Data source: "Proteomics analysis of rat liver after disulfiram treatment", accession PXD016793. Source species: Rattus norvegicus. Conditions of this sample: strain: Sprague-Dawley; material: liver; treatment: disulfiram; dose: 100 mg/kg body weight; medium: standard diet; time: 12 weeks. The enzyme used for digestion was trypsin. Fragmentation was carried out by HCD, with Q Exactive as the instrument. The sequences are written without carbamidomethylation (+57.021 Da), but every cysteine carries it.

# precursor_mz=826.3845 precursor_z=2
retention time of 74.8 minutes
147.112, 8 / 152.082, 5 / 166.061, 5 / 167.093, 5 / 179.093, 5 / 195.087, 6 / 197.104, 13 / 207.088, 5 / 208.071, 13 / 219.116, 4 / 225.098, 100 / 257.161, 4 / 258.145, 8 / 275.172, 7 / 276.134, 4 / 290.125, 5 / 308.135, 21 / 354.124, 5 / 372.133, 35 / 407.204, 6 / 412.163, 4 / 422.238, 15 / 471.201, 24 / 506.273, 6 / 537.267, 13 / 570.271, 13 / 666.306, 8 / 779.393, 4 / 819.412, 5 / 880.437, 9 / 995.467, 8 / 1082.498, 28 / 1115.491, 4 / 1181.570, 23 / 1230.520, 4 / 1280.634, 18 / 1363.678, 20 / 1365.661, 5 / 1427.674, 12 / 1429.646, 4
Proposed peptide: SHM[+15.9949]VVSDTLEDFQK [0.99]
Precursor error: -0.9 ppm
Explained intensity: 87%
Bonds covered: 12 of 13
Precursor neutral mass: 1650.754 Da
Stretches of unproven order: S1-H2
Labelled peaks: 147.112 is y1, 275.172 is y2, 422.238 is y3, 537.267 is y4, 666.306 is y5, 779.393 is y6, 880.437 is y7, 995.467 is y8, 1082.498 is y9, 1181.570 is y10, 1280.634 is y11, 1427.674 is y12, 225.098 is b2, 372.133 is b3, 471.201 is b4, 570.271 is b5, 1115.491 is b10, 1230.520 is b11, 257.161 is y2-H2O, 258.145 is y2-NH3, 1363.678 is y12-CH4SO, 207.088 is b2-H2O, 308.135 is b3-CH4SO, 354.124 is b3-H2O, 407.204 is b4-CH4SO, 506.273 is b5-CH4SO, 197.104 is a2, 276.134 is int(FQ)